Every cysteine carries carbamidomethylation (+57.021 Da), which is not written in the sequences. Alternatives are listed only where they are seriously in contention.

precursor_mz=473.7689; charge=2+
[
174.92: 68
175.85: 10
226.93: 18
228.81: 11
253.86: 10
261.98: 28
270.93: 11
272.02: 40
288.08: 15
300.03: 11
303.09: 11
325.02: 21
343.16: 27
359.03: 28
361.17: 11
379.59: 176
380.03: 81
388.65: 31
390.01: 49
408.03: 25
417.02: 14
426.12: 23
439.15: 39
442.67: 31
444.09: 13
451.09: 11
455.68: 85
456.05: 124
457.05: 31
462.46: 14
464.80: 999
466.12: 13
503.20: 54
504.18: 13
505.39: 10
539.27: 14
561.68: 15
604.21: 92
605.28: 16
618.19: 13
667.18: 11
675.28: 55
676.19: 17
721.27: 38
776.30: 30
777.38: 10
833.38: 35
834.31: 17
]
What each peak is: y1 +R 174.92; y2 +S 261.98; y3 +Q 390.01; y4 +I 503.20; y5 +T 604.21; y6 +A 675.28; y7 +T 776.30; y7++ 388.65; y8 +G 833.38; b3 +IGT 272.02; b4 +A 343.16; y7-H2O++ 379.59; b4-H2O 325.02; b5-H2O 426.12; precursor-H2O++ 464.80; y4 13C 504.18; y5 13C 605.28; y6 13C 676.19; y7 13C 777.38; y8 13C 834.31
Proposed peptide: IGTATIQSR
Certainty: almost certain, 99%
Theoretical neutral mass: 945.5243 Da; Share of listed intensity explained: 72%; Bonds covered: 8 of 8; Stretches of unproven order: none

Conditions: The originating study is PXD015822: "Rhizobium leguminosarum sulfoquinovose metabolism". Species sampled: Rhizobium cf. leguminosarum. Conditions of this sample: material: whole cell lysate; treatment: sulfoquinovose. Digested with trypsin. Recorded with CID fragmentation (instrument: LTQ Orbitrap Elite). Fragment masses are of low resolution, good to about 0.5 m/z.